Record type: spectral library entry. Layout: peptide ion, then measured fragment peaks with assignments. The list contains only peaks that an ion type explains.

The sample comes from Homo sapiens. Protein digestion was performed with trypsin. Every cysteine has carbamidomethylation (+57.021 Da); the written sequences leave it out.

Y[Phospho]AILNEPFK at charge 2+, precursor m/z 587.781
391.23 26 y3
400.17 29 a3
520.28 46 y4
634.32 29 y5
747.40 89 y6
784.32 27 b6
860.49 100 y7
Chance of being right: 99%

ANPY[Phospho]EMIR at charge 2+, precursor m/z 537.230
419.24 4 y3
444.69 100 y6^2+
548.28 27 y4
601.17 11 int PY[Phospho]EM
791.31 26 y5
888.37 60 y6
Chance of being right: 99%

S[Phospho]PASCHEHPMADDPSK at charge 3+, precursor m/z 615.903
331.19 10 y3
444.68 6 b8-98^2+
493.66 8 b8^2+
499.23 5 y9^2+
560.24 20 y15^3+
563.75 6 y10^2+
583.25 62 precursor-98^3+
583.58 100 precursor-98^3+ 13C
609.90 9 precursor-18^3+
651.75 8 b12-98^2+
709.26 13 b13-98^2+
712.29 13 y12^2+
755.80 20 y13^2+
782.33 5 y14-18^2+
791.33 7 y14^2+
860.38 8 y8
Chance of being right: 98%

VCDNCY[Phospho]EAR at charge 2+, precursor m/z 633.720
584.18 100 y8^2+
618.23 18 y4
625.21 20 precursor-17^2+
892.30 19 y6
1007.32 58 y7
1167.36 19 y8
Chance of being right: 99%

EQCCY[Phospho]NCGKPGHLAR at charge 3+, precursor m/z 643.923
400.13 10 b3-18
498.26 18 y9^2+
518.11 8 int CY[Phospho]N
553.32 5 y5
555.29 6 y10^2+
558.22 38 y13^3+
637.92 100 precursor-18^3+
650.37 64 y6
676.80 51 y11^2+
756.82 61 y12^2+
778.46 5 y7
828.31 9 y13-17^2+
836.83 72 y13^2+
Chance of being right: 99%